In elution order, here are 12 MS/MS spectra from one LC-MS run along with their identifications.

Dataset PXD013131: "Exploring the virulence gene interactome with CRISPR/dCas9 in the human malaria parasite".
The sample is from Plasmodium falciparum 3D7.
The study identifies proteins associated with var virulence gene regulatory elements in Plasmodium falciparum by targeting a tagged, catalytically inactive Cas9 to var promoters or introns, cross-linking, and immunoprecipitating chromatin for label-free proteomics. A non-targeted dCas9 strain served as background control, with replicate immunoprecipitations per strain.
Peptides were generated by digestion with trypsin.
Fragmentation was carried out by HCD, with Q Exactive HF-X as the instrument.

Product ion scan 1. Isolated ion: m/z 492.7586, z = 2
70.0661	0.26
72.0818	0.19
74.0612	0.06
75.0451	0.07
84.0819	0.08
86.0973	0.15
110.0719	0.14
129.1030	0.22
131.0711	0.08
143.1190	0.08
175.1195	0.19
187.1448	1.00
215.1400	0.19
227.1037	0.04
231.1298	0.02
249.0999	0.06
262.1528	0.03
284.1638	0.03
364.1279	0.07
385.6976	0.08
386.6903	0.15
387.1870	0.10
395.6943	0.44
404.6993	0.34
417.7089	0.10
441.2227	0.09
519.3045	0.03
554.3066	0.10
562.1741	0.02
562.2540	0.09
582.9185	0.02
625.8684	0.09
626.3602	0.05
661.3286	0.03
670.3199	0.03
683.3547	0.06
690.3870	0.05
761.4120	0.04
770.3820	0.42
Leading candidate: TLSELHER
Match confidence: 99%
Next best: none
Fragment assignments: a1 (74.0612); imm L/I (86.0973); imm H (110.0719); y1 (175.1195); a2 (187.1448); b2 (215.1400); b3-H2O (284.1638); y6++ (385.6976); y3 (441.2227); y4 (554.3066); y5 (683.3547); y6 (770.3820)

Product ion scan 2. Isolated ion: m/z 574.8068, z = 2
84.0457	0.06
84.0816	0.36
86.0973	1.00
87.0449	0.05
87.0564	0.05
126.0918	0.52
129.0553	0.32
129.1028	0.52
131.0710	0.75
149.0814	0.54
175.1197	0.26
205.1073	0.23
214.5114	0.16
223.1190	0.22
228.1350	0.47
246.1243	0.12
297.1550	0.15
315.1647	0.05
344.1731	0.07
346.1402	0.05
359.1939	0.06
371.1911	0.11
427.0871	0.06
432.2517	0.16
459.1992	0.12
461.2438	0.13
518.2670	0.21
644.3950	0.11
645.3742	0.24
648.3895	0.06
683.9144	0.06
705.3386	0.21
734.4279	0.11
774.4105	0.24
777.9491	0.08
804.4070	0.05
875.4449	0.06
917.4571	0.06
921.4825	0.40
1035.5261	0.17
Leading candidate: INFENVKER
Match confidence: 99%
Next best: none
Fragment assignments: imm E-H2O (84.0457); imm K-NH3 (84.0816); imm L/I (86.0973); imm N (87.0564); y1 (175.1197); b2 (228.1350); y7++ (461.2438); y8++ (518.2670); y5 (645.3742); y6 (774.4105); y7 (921.4825); y8 (1035.5261)

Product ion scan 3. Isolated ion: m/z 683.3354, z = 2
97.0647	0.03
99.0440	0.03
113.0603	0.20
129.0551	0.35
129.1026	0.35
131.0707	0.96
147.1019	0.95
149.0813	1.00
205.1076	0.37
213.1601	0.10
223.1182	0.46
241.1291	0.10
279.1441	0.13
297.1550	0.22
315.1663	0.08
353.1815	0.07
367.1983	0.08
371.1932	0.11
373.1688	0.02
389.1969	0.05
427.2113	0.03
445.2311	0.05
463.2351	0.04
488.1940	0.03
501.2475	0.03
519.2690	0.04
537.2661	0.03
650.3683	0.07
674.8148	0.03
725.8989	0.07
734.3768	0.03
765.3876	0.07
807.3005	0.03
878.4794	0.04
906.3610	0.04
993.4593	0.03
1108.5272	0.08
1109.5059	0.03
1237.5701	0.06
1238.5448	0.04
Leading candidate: KEDDIDFTNLR
Match confidence: 90%
Next best: none
Fragment assignments: b3 (373.1688); b4 (488.1940); y5 (650.3683); prec-NH3++ (674.8148); y6 (765.3876); y7 (878.4794); y9 (1108.5272); y10 (1237.5701)

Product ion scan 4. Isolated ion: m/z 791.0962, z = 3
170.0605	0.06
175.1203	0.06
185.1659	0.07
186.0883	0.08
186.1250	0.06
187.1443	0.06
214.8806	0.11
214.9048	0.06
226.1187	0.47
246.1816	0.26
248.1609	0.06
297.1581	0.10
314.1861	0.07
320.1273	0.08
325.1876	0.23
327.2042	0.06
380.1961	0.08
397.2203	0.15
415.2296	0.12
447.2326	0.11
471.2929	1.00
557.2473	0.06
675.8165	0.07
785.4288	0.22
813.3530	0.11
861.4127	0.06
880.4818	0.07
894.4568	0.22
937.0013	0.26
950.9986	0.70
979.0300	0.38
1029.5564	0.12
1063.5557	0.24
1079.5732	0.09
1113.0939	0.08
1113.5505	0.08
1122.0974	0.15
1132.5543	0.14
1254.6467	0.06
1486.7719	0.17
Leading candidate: KGQTPSQIGATLRDNYGIPQVK
Match confidence: 90%
Next best: none
Fragment assignments: internal GQ (186.0883); b2 (186.1250); internal PQ (226.1187); y2 (246.1816); b3-NH3 (297.1581); b3 (314.1861); internal PQV (325.1876); b4-H2O (397.2203); b4 (415.2296); y4 (471.2929); prec-NH3+++ (785.4288); b17++ (894.4568); b18++ (950.9986); y18++ (979.0300); y19++ (1029.5564); b20++ (1063.5557); b21++ (1113.0939); y21++ (1122.0974)

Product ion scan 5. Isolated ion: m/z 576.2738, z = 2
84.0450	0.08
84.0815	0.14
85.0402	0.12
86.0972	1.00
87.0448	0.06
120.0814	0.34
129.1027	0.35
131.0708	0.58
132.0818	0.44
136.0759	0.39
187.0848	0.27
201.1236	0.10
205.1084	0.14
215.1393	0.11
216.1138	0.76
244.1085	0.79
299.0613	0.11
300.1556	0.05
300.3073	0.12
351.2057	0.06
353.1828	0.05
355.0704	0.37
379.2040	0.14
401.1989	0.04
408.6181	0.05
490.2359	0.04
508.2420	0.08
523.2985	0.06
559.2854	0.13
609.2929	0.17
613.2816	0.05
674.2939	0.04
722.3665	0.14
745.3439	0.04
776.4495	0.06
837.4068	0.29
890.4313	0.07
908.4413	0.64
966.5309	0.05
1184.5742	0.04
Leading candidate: GWADLTETMK
Match confidence: 99%
Next best: none
Fragment assignments: imm E-H2O (84.0450); imm K-NH3 (84.0815); imm L/I (86.0972); y1-H2O (129.1027); internal LT (215.1393); a2 (216.1138); b2 (244.1085); internal ADL (300.1556); y6-NH3++ (353.1828); y3 (379.2040); y4-H2O (490.2359); y4 (508.2420); y5 (609.2929); y6 (722.3665); y7 (837.4068); y8-H2O (890.4313); y8 (908.4413)

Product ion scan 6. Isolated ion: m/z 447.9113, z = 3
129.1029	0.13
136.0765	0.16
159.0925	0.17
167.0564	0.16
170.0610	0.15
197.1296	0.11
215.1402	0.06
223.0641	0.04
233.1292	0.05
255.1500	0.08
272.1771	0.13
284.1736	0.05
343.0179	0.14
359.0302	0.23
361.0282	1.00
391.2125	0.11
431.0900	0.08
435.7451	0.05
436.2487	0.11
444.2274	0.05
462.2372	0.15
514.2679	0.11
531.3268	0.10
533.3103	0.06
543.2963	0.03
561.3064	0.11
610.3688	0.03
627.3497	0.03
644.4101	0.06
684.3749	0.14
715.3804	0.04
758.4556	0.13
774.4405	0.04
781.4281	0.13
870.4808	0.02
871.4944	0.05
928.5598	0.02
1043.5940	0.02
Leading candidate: KGFEVPGLYGFK
Match confidence: 90%
Next best: none
Fragment assignments: y1-H2O (129.1029); imm Y (136.0765); b4-H2O (444.2274); b4 (462.2372); y4 (514.2679); a5 (533.3103); b5-H2O (543.2963); b5 (561.3064); y5 (627.3497); y6 (684.3749); b7 (715.3804); y7 (781.4281)
Likely interfering peptide: WIDGINLDIKR/3 at m/z 448.25, with y4 (531.3268); y5 (644.4101); y6 (758.4556); y8 (928.5598); y9 (1043.5940)

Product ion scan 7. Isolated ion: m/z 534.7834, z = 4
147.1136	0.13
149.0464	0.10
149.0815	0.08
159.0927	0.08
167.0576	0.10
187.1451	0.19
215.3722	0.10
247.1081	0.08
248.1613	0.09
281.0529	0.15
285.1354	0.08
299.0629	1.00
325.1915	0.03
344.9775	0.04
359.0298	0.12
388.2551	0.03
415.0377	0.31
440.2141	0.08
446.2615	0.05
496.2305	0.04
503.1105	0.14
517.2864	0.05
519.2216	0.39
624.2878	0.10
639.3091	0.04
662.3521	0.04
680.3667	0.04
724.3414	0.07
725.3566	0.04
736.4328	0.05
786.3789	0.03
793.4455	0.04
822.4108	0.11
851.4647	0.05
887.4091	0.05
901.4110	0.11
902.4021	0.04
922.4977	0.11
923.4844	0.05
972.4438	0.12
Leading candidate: FHPNIDYLTLADGYKLQK
Match confidence: 90%
Next best: none
Fragment assignments: y1 (147.1136); b2 (285.1354); y3 (388.2551); b4 (496.2305); b6 (724.3414); y6 (736.4328); y7 (851.4647); b7 (887.4091); y8 (922.4977)

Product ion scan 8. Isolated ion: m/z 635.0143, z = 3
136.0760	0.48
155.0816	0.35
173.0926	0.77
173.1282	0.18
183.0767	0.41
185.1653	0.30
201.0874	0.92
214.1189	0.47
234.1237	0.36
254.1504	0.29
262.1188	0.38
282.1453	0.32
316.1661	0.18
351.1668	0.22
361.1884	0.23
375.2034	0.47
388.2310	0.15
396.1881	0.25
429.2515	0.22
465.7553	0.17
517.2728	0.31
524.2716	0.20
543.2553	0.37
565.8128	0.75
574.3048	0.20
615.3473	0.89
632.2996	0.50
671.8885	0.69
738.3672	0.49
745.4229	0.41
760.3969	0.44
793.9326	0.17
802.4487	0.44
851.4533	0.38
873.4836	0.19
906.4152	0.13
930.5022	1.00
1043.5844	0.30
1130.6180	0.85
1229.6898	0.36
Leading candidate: EAVNFLVSLGLKDEVNR
Match confidence: 99%
Next best: none
Fragment assignments: a2 (173.0926); b2-H2O (183.0767); b2 (201.0874); internal VN (214.1189); internal NF-CO (234.1237); internal NF (262.1188); b3-H2O (282.1453); internal VNF (361.1884); internal NFL (375.2034); y3 (388.2310); b4-H2O (396.1881); y8++ (465.7553); y4 (517.2728); b5-H2O (543.2553); y10++ (565.8128); y11++ (615.3473); y5 (632.2996); y12++ (671.8885); y13++ (745.4229); y6 (760.3969); y14-NH3++ (793.9326); y14++ (802.4487); y7 (873.4836); y8 (930.5022); y9 (1043.5844); y10 (1130.6180); y11 (1229.6898)
Likely interfering peptide: KSMNIMNSFLVDTFEK/3 at m/z 635.32, with y4 (524.2716); b5 (574.3048); y6 (738.3672); y7 (851.4533); b8 (906.4152)

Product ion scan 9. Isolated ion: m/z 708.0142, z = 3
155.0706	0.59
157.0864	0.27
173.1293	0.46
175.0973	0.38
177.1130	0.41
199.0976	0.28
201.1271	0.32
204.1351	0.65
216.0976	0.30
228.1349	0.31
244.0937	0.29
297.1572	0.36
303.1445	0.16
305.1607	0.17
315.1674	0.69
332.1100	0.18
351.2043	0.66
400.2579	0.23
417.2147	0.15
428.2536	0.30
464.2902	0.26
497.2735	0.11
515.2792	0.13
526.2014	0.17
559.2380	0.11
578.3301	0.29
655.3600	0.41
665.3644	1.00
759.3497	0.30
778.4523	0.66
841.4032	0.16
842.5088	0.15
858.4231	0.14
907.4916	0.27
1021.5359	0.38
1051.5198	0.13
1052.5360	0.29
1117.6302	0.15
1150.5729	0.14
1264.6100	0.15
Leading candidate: VTNLSEDVNENELSNLFGK
Match confidence: 99%
Next best: none
Fragment assignments: a2 (173.1293); b2 (201.1271); y2 (204.1351); internal TN (216.0976); internal NL (228.1349); internal NE (244.0937); b3-H2O (297.1572); b3 (315.1674); internal SED (332.1100); y3 (351.2043); a4 (400.2579); b4 (428.2536); y4 (464.2902); b5-H2O (497.2735); b5 (515.2792); y5 (578.3301); y6 (665.3644); b7 (759.3497); y7 (778.4523); b8-NH3 (841.4032); b8 (858.4231); y8 (907.4916); y9 (1021.5359); y10 (1150.5729); y11 (1264.6100)

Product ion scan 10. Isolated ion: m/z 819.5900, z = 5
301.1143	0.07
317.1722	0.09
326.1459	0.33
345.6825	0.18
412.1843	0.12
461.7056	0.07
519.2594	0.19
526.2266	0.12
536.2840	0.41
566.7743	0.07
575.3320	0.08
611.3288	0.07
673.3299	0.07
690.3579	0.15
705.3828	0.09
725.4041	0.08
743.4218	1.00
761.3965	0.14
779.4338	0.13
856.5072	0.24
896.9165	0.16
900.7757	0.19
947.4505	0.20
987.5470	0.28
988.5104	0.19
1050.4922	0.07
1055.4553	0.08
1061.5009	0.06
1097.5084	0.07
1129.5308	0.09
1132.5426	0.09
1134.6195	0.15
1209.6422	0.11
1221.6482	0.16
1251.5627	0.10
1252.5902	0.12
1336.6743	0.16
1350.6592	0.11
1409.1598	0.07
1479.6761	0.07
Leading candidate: PIPNNPGAGENAFDPVFVKDDDGYDLDSFMIPAHYKK
Match confidence: 90%
Next best: none
Fragment assignments: internal GEN (301.1143); internal PNN (326.1459); internal PGAGE (412.1843); b5-NH3 (519.2594); internal PGAGEN (526.2266); b5 (536.2840); y4 (575.3320); y10++ (611.3288); b7-NH3 (673.3299); b7 (690.3579); y6 (743.4218); b8 (761.3965); y7 (856.5072); y23+++ (900.7757); y8 (987.5470); b11 (1061.5009); y19++ (1129.5308); b12 (1132.5426); y9 (1134.6195); y10 (1221.6482); y21++ (1252.5902); y11 (1336.6743); y23++ (1350.6592)

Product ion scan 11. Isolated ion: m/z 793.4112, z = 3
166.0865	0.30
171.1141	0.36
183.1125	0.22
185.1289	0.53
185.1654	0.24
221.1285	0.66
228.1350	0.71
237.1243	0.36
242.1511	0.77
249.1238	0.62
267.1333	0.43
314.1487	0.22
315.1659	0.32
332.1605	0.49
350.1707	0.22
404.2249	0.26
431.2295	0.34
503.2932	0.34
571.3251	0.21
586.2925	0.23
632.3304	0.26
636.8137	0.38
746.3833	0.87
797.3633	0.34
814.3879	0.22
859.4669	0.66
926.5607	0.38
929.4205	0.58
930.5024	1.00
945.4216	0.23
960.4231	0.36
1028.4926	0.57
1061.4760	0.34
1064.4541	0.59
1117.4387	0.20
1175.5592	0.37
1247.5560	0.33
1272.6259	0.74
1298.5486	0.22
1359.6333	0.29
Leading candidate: GLAVTFVSSQEDTLALNEVQTR
Match confidence: 90%
Next best: none
Fragment assignments: b2 (171.1141); b3 (242.1511); y3 (404.2249); y4 (503.2932); b6-H2O (571.3251); y5 (632.3304); y6 (746.3833); y7 (859.4669); y8 (930.5024)

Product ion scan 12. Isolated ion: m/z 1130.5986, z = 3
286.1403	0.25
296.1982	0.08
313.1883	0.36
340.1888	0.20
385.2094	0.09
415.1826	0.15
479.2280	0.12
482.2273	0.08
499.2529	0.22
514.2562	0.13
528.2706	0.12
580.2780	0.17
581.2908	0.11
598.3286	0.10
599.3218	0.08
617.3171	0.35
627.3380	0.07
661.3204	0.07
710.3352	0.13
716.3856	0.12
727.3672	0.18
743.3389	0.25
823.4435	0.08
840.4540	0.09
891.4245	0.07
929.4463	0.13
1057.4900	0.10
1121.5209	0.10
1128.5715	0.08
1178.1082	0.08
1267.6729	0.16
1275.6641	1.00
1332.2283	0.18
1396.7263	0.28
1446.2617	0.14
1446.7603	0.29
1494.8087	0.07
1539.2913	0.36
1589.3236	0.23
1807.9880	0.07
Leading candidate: NVVGEVEIPVVFQTPIRNDLIQSVYTNMSK
Match confidence: 90%
Next best: none
Fragment assignments: internal VGE (286.1403); internal PVV (296.1982); b3 (313.1883); internal EIP (340.1888); internal VVGE (385.2094); internal GEVE (415.1826); y4 (479.2280); b5-NH3 (482.2273); b5 (499.2529); y5 (580.2780); b6-NH3 (581.2908); b6 (598.3286); b7-NH3 (710.3352); b7 (727.3672); y6 (743.3389); b8 (840.4540); y8 (929.4463); y9 (1057.4900); y22++ (1275.6641); y23++ (1332.2283); y24++ (1396.7263); y25++ (1446.2617); y25++ 13C (1446.7603); b14-NH3 (1494.8087); y27++ (1539.2913)